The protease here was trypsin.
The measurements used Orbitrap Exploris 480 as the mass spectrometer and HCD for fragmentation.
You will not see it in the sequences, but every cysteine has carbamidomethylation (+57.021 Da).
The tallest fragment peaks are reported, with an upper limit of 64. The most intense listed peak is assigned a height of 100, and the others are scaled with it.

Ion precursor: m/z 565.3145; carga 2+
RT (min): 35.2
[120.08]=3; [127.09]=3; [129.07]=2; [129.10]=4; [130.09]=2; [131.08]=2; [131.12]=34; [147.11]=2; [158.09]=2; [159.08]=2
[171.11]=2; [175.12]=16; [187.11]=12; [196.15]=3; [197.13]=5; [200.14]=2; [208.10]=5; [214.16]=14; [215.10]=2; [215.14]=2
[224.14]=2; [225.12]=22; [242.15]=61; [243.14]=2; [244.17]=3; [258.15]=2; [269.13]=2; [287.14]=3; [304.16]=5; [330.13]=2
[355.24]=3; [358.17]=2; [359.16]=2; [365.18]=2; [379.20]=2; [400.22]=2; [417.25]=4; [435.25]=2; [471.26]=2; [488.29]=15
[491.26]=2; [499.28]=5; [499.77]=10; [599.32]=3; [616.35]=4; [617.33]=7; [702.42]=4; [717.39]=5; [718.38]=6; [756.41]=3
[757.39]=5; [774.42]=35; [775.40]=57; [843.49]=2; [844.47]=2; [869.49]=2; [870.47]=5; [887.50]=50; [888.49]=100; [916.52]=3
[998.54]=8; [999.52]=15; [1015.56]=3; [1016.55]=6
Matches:
1. IQIGTQ(deam)AIER: highly likely, 90%
Modifications: deamidation on Q6; Calculated monoisotopic mass: 1128.6139 Da; Mass error: +0.5 ppm; Intensity explained: 64%; Bond coverage: 9 of 9; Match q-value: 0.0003
Ions assigned:
[120.08]=3 [?]; [127.09]=3 [?]; [129.07]=2 [?]; [129.10]=4 [?]; [130.09]=2 [?]; [131.08]=2 [internal GT-CO]; [131.12]=34 [?]; [147.11]=2 [?]; [158.09]=2 [y1-NH3]; [159.08]=2 [internal GT]
[171.11]=2 [internal IG]; [175.12]=16 [y1]; [187.11]=12 [?]; [196.15]=3 [?]; [197.13]=5 [?]; [200.14]=2 [?]; [208.10]=5 [?]; [214.16]=14 [a2]; [215.10]=2 [?]; [215.14]=2 [internal IE-CO]
[224.14]=2 [b2-H2O]; [225.12]=22 [b2-NH3]; [242.15]=61 [b2]; [243.14]=2 [internal IE]; [244.17]=3 [?]; [258.15]=2 [?]; [269.13]=2 [?]; [287.14]=3 [y2-NH3]; [304.16]=5 [y2]; [330.13]=2 [?]
[355.24]=3 [b3]; [358.17]=2 [?]; [359.16]=2 [internal GTQ(deam)A]; [365.18]=2 [?]; [379.20]=2 [y7-H2O 2+]; [400.22]=2 [y3-NH3]; [417.25]=4 [y3]; [435.25]=2 [?]; [471.26]=2 [y4-NH3]; [488.29]=15 [y4]
[491.26]=2 [?]; [499.28]=5 [?]; [499.77]=10 [y9-H2O 2+]; [599.32]=3 [y5-H2O]; [616.35]=4 [?]; [617.33]=7 [y5]; [702.42]=4 [?]; [717.39]=5 [?]; [718.38]=6 [y6]; [756.41]=3 [?]
[757.39]=5 [y7-H2O]; [774.42]=35 [?]; [775.40]=57 [y7]; [843.49]=2 [?]; [844.47]=2 [?]; [869.49]=2 [?]; [870.47]=5 [y8-H2O]; [887.50]=50 [?]; [888.49]=100 [y8]; [916.52]=3 [?]
[998.54]=8 [y9-H2O]; [999.52]=15 [y9-NH3]; [1015.56]=3 [?]; [1016.55]=6 [y9]